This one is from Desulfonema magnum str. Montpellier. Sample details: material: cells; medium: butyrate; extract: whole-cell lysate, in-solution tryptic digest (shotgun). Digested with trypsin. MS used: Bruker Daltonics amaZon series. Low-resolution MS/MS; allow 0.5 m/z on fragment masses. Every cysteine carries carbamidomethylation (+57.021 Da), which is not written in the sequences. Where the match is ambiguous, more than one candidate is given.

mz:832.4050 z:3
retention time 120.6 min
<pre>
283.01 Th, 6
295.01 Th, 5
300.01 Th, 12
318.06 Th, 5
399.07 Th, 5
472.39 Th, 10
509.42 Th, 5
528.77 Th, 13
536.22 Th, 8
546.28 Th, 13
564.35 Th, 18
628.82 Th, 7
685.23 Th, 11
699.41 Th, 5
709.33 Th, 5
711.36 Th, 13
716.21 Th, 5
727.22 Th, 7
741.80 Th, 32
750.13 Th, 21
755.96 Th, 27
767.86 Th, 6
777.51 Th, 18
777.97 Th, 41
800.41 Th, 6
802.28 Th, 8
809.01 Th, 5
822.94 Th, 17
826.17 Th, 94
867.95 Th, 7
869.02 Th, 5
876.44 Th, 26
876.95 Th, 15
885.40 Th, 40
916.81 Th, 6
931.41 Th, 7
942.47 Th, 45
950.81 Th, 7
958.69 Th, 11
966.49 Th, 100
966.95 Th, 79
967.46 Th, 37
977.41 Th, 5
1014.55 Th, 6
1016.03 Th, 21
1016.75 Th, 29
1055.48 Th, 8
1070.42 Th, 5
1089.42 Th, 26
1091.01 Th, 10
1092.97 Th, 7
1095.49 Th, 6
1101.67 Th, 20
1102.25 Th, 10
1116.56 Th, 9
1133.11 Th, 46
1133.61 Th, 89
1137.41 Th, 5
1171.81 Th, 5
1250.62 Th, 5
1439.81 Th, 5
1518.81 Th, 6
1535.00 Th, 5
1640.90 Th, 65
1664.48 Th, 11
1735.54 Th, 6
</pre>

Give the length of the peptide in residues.
It contains 23 residues.

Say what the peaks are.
{"y9^2": 472.39, "y10^2": 528.77, "y12^2": 628.82, "y14^2": 741.80, "y16": 1640.90, "y17^2": 885.40, "y18^2": 966.49, "y20^2": 1089.42, "y21^2": 1133.11, "y21^3": 755.96, "b3": 318.06, "b5": 564.35, "b8": 942.47, "b13": 1439.81, "b21^2": 1101.67, "b5-H2O": 546.28, "b6-H2O": 709.33, "b13-H2O^2": 711.36, "b14-H2O^2": 767.86, "a5": 536.22, "a6": 699.41}

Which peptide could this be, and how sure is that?
  TESFVYQSAPEISIPTAHAGDFK (secure)

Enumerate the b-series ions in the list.
b3, b5, b8, b13 and b21.

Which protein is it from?
Riboflavin biosynthesis protein RibBA (ribBA, A0A975BJ47), residues 202 to 224.